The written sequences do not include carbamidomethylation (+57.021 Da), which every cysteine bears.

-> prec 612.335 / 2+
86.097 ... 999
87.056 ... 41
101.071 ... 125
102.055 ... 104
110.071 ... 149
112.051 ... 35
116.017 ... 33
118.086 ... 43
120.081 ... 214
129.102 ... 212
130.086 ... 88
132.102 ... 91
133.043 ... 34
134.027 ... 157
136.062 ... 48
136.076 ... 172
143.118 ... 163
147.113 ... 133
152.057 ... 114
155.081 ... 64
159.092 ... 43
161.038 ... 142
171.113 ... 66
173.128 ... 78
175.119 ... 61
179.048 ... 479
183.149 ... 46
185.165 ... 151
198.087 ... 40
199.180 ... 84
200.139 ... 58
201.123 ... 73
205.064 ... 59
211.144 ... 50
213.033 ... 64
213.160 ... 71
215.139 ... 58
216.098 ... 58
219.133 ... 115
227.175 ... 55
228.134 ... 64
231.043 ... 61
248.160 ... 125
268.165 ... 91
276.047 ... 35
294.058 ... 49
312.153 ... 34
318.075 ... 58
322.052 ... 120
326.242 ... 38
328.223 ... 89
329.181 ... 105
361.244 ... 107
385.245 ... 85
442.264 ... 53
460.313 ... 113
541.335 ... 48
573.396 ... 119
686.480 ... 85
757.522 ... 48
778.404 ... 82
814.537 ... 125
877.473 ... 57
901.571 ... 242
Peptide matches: {"LVEDHLAVQSL": 0.65, "none of these": 0.35}
Precursor neutral mass: 1222.655 Da
Interpreted peaks: 132.102 = y1, 219.133 = y2, 213.160 = b2, 778.404 = b7, 877.473 = b8, 201.123 = y2-H2O, 329.181 = y3-H2O, 185.165 = a2, 86.097 = immonium L/I, 101.071 = immonium Q, 102.055 = immonium E, 110.071 = immonium H

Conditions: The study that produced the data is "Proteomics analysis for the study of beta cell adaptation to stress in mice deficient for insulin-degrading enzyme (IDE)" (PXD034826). The sample analysed here came from Mus musculus. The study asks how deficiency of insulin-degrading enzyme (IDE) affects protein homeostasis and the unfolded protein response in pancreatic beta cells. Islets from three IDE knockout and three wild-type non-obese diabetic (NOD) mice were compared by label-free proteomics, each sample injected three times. The sample: strain: NOD; material: pancreatic islets. The sample was digested using trypsin. Run on timsTOF. These are deconvoluted peaks, so an ion of higher charge, the precursor included, can appear at its 1+ m/z.